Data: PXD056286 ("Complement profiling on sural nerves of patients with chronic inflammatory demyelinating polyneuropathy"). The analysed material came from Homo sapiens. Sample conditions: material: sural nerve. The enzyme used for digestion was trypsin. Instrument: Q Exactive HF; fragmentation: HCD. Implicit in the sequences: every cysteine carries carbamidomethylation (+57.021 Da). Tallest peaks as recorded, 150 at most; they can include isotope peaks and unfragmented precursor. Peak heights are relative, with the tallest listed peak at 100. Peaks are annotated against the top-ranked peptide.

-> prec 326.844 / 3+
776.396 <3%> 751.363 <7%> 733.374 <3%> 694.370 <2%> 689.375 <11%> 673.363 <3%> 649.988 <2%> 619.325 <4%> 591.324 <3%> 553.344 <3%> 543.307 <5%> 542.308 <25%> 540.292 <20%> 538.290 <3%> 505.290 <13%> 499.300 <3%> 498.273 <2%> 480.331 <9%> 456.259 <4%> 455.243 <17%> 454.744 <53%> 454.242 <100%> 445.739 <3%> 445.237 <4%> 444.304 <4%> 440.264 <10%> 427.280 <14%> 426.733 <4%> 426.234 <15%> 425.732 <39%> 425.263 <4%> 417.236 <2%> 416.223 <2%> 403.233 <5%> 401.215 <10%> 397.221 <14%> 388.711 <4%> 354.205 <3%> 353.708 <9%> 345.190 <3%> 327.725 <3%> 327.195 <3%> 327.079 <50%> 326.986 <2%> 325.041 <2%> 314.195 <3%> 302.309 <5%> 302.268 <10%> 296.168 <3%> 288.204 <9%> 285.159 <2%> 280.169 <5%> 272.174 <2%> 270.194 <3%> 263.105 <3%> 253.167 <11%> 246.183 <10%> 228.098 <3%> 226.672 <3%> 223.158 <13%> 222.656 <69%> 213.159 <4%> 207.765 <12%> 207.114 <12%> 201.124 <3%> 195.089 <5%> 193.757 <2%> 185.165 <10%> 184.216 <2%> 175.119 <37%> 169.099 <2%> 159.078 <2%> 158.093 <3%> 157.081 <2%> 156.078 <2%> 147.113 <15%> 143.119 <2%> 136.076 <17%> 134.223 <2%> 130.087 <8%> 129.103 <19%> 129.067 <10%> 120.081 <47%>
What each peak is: [(454.242, "y8++"), (222.656, "y3++"), (454.744, "y8++ isotope"), (120.081, "imm. F"), (425.732, "y7++"), (175.119, "y1"), (542.308, "y4-NH3"), (455.243, "y8++ 2nd isotope"), (426.234, "y7++ isotope"), (427.280, "y3-NH3"), (397.221, "y6++"), (223.158, "y3++ isotope"), (689.375, "y5-NH3"), (129.067, "b2"), (353.708, "y5++"), (280.169, "y4++"), (543.307, "y4-NH3 isotope"), (445.237, "y8-H2O++"), (444.304, "y3"), (426.733, "y7++ 2nd isotope"), (388.711, "y6-NH3++"), (263.105, "internal FD"), (270.194, "internal LR"), (445.739, "y8-H2O++ isotope"), (158.093, "a3"), (314.195, "y2-NH3"), (345.190, "y5-NH3++")]
Proposed peptides: {"AGGSFDLRR": 0.99}
Monoisotopic mass: 977.5043 Da; Matched intensity: 59%; Backbone bonds with an ion: 7 of 8; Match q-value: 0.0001; From protein: Synaptogyrin-2 (SYNGR2, O43760); Species: Homo sapiens